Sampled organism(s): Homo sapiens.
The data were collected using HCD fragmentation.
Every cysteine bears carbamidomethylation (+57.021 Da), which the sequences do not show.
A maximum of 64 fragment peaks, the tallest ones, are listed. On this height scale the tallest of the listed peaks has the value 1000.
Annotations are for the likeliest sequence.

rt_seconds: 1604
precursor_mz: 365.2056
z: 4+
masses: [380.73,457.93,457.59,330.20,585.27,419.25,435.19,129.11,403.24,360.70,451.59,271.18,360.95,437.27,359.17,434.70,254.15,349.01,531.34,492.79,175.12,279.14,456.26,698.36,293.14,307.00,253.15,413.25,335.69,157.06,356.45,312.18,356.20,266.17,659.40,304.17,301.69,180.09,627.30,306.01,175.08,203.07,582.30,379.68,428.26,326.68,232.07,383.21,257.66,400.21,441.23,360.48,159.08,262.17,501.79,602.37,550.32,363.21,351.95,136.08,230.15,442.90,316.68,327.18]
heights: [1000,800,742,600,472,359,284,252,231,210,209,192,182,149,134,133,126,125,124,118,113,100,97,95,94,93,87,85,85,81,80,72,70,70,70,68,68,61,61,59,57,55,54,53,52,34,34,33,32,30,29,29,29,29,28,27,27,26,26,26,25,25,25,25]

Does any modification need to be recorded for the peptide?
No.

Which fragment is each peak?
380.73 [y8++] | 437.27 [y9++ +L] | 501.79 [y10++ +E] | 550.32 [y11++ +P] | 419.25 [y12+++ +R] | 457.59 [y13+++ +D] | 359.17 [b3 +SDR] | 451.59 [b13+++] | 428.26 [y9-H2O++] | 492.79 [y10-H2O++] | 360.70 [parent-H2O++++] | 360.95 [parent-NH3++++] | 441.23 [internal PELT] | 457.93 [y13+++ isotope]

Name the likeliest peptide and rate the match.
SDRPELTGAKVVVS
Chance of being right: 99%

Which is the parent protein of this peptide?
Electron transfer flavoprotein subunit alpha, mitochondrial (ETFA, P13804), residues 207 to 220.